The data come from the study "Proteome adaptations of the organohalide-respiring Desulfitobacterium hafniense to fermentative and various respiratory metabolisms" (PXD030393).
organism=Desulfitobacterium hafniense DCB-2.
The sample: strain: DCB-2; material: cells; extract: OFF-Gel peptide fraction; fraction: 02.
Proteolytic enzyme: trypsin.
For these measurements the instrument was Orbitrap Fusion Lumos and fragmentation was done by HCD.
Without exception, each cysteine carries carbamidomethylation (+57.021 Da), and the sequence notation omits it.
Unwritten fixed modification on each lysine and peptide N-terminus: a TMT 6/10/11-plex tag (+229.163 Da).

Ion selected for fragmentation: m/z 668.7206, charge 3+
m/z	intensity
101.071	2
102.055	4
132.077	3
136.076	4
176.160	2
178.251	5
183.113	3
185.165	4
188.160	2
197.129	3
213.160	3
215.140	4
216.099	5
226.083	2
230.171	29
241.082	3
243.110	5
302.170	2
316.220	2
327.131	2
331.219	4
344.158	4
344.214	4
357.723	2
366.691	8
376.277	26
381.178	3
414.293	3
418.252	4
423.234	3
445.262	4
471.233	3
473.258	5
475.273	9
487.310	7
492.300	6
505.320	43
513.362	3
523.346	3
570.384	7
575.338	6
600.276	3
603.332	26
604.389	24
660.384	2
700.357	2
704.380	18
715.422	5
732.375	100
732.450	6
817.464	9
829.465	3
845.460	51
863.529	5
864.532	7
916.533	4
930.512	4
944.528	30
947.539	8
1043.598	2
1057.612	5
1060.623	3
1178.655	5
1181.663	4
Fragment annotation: 376.277 [y1 +K], 505.320 [y2 +E], 604.389 [y3 +V], 732.450 [y4 +Q], 947.539 [y6 +TN], 1060.623 [y7 +I], 331.219 [b1 +T], 418.252 [b2 +S], 475.273 [b3 +G], 603.332 [b4 +Q], 732.375 [b5 +E], 845.460 [b6 +I], 944.528 [b7 +V], 1057.612 [b8 +I], 487.310 [y2-H2O], 715.422 [y4-NH3], 357.723 [y4-H2O++], 829.465 [y5-NH3], 930.512 [y6-NH3], 1043.598 [y7-NH3], 575.338 [a4], 704.380 [a5], 817.464 [a6], 916.533 [a7], 185.165 [int. IV-CO], 197.129 [int. IT-H2O], 213.160 [int. IV], 215.140 [int. IT], 216.099 [int. TN], 243.110 [int. NQ], 344.158 [int. TNQ], 101.071 [imm Q], 102.055 [imm E], 230.171 [whole tag]
Best hit: TSGQEIVITNQVEK
Conf.: firm, 99%
Modified residues: only the fixed ones | Share of listed intensity explained: 81% | Protein: VanW family protein (Dhaf_4437, B8FVP0) | Organism: Desulfitobacterium hafniense | Observed mass: 2003.140 Da